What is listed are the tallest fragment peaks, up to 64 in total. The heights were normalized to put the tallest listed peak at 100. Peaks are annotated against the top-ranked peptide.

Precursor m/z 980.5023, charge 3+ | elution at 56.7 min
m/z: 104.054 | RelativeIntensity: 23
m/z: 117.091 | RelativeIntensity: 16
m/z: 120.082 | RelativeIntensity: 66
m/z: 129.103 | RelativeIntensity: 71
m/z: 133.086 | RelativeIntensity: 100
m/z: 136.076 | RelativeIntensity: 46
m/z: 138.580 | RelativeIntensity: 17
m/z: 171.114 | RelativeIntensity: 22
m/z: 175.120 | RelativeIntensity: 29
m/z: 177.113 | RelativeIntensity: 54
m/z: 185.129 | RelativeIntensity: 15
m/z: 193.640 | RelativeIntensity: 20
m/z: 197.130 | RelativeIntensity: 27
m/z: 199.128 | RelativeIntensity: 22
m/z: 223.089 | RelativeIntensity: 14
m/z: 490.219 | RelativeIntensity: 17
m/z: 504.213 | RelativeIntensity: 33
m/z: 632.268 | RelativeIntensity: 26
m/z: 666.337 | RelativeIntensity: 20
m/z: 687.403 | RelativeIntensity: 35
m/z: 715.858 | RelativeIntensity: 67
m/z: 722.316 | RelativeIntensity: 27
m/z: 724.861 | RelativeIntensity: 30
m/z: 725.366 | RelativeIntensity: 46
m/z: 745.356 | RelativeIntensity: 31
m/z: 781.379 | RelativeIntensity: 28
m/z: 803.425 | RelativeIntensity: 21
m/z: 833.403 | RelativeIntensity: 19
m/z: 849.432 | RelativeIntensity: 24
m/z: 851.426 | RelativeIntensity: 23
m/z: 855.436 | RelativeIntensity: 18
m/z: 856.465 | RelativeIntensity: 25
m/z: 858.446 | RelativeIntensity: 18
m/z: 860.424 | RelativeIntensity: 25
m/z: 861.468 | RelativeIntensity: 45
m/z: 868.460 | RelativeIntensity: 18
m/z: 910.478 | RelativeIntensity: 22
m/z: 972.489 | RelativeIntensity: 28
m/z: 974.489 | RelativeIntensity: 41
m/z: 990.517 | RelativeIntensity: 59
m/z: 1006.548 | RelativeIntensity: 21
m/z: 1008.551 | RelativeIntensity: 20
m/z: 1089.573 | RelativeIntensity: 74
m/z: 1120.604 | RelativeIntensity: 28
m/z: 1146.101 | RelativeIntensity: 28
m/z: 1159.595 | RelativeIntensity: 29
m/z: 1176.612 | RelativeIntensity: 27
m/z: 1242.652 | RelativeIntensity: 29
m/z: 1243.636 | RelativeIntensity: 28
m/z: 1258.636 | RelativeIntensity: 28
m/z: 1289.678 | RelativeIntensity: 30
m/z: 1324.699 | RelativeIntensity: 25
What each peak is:
imm(M): 104.054
y1-H2O: 129.103
b4: 504.213
b5: 632.268
y7: 687.403
b6: 745.356
b7: 858.446
y9: 861.468
y10-H2O: 972.489
p-H2O+++: 974.489
y10: 990.517
y11: 1089.573
y22-NH3++: 1146.101
y13: 1289.678
Candidate: M[Oxidation]VEQQILM[Oxidation]TLQTMASLVESSGVDGLVK
Posterior probability: 0.30
Alternatives: M[Oxidation]VEQQILM[Oxidation]TLQTMASIVESSGVDGLVK - 0.30; M[Oxidation]VEQQILMTLQTM[Oxidation]ASLVESSGVDGLVK - 0.25
Observed mass: 2938.485 Da

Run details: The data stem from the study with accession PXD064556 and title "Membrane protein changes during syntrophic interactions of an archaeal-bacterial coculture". Species in the dataset: Nitratidesulfovibrio vulgaris str. Hildenborough and Methanococcus maripaludis S2. The protease used was trypsin. Data were collected with HCD fragmentation on Orbitrap Exploris 480.